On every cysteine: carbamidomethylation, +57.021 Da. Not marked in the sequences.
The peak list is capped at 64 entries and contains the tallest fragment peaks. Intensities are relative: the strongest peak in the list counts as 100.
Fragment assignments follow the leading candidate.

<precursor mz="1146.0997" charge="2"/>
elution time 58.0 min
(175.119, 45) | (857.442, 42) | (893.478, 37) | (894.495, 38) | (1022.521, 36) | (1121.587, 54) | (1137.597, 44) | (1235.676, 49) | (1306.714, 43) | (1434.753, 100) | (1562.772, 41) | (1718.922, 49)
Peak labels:
ion	m/z
y1	175.119
b8	857.442
y7	893.478
y8	1022.521
y9	1121.587
precursor-NH3(2+)	1137.597
y12	1434.753
y15	1718.922
Sequence: KSDLEANVEALVEESNFLKR (90%)
Elemental formula: C99H163N27O35
Calculated mass: 2290.1805 Da
Share of listed intensity explained: 70%
Backbone bonds with an ion: 6 of 19
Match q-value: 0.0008
Neutral mass: 2290.185 Da
Order not fixed by the main ion series: K1-E5, A6-V8, E9-L11, E14-K19

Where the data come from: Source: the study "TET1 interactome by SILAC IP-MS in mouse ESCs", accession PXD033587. Sampled organism(s): Mus musculus. Cleaved with trypsin. MS instrument: LTQ Orbitrap Velos | fragmentation: HCD.